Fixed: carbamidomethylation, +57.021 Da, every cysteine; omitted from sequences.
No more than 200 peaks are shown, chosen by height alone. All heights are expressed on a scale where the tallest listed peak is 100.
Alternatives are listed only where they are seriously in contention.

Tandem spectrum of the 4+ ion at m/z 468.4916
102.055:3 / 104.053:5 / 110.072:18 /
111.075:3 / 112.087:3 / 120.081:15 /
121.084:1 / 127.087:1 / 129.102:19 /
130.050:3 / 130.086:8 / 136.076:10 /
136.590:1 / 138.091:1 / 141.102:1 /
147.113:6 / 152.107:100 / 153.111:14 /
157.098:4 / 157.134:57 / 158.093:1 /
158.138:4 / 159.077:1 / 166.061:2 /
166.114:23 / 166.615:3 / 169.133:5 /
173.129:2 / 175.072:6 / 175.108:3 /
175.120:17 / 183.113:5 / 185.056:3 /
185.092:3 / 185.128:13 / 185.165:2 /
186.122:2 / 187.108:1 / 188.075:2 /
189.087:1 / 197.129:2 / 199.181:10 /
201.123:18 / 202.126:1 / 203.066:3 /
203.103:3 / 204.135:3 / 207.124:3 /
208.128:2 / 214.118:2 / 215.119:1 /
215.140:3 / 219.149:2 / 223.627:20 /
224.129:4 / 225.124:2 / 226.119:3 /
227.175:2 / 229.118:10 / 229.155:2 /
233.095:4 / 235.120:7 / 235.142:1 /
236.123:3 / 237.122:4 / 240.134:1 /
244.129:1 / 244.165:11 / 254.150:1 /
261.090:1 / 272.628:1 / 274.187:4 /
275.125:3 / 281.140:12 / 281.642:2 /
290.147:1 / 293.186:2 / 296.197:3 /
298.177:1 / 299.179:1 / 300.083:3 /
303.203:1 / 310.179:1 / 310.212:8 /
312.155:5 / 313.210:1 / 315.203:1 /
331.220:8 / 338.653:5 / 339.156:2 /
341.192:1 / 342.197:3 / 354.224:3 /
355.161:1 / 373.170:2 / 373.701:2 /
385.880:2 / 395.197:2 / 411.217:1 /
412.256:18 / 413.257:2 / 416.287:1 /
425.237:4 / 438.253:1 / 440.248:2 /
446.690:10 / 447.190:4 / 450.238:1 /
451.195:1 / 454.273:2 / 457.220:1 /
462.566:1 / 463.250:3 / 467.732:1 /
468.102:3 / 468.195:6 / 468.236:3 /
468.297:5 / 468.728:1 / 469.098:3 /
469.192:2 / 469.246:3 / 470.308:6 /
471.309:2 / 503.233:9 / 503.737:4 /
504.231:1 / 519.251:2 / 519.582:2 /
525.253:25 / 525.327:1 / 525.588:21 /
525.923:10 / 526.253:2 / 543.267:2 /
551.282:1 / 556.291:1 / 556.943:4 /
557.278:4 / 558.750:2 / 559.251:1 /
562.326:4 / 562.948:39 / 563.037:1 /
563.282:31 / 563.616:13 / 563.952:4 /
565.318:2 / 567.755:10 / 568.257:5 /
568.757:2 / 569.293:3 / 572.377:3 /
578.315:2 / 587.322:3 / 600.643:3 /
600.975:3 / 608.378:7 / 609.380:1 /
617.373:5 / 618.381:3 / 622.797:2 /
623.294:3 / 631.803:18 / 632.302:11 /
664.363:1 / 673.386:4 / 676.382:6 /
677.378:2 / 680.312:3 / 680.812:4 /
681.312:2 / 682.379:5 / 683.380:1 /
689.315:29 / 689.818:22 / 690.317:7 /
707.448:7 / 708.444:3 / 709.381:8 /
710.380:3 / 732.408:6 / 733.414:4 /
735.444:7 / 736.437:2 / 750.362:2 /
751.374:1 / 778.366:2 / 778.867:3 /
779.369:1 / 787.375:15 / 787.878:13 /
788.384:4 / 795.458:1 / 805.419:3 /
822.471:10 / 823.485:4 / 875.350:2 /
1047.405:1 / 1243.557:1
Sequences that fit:
#1 ALLK[Crotonyl]DKEISEDDDRR (confidence 99%)
Mods: crotonylation on K4 | Formula: C78H131N23O30 | Calculated mass: 1869.9432 Da | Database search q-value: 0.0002 | Organism: Escherichia coli | Order not fixed by the main ion series: S9-E10
Fragment matches: imm(E) 102.055; imm(R-NH3) 112.087; a2 157.134; y1-NH3 158.093; a2 M+1 158.138; y2^2+ 166.114; y2^2+ M+1 166.615; internal IS-CO 173.129; y1 175.120; internal IS-H2O 183.113; b2 185.128; internal LL-CO 199.181; internal IS 201.123; internal IS M+1 202.126; y3^2+ 223.627; y3^2+ M+1 224.129; internal LL 227.175; internal DK 244.129; y4-NH3^2+ 272.628; y4^2+ 281.140; y4^2+ M+1 281.642; internal LK[Crotonyl] 310.212; internal K[Crotonyl]D 312.155; y2-H2O 313.210; y2 331.220; y5^2+ 338.653; y5^2+ M+1 339.156; internal DKE-H2O 355.161; internal DKE 373.170; b7-NH3^2+ 425.237; internal K[Crotonyl]DK 440.248; y7^2+ 446.690; y7^2+ M+1 447.190; y8^2+ 503.233; y8^2+ M+1 503.737; y12^3+ 525.253; y12^3+ M+1 525.588; y12^3+ M+2 525.923; y4-H2O 543.267; y9-H2O^2+ 558.750; y9-H2O^2+ M+1 559.251; y13^3+ 562.948; y13^3+ M+1 563.282; y13^3+ M+2 563.616; y13^3+ M+3 563.952; y9^2+ 567.755; y9^2+ M+1 568.257; y9^2+ M+2 568.757; internal K[Crotonyl]DKE 569.293; y14^3+ 600.643; y14^3+ M+1 600.975; y10-H2O^2+ 622.797; y10-NH3^2+ 623.294; y10^2+ 631.803; y10^2+ M+1 632.302; y11-H2O^2+ 680.312; y11-H2O^2+ M+1 680.812; y11-H2O^2+ M+2 681.312; y11^2+ 689.315; y11^2+ M+1 689.818; y11^2+ M+2 690.317; y12-H2O^2+ 778.366; y12-NH3^2+ 778.867; y12-NH3^2+ M+1 779.369; y12^2+ 787.375; y12^2+ M+1 787.878; y12^2+ M+2 788.384; y7-NH3 875.350

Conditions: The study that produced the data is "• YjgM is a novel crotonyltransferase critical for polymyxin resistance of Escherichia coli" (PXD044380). Organism: Escherichia coli. Sample conditions: material: whole-cell protein; genotype: wild type; extract: crotonyl-lysine peptide enrichment. The digesting enzyme was trypsin. Fragmentation was carried out by HCD, with Q Exactive as the instrument.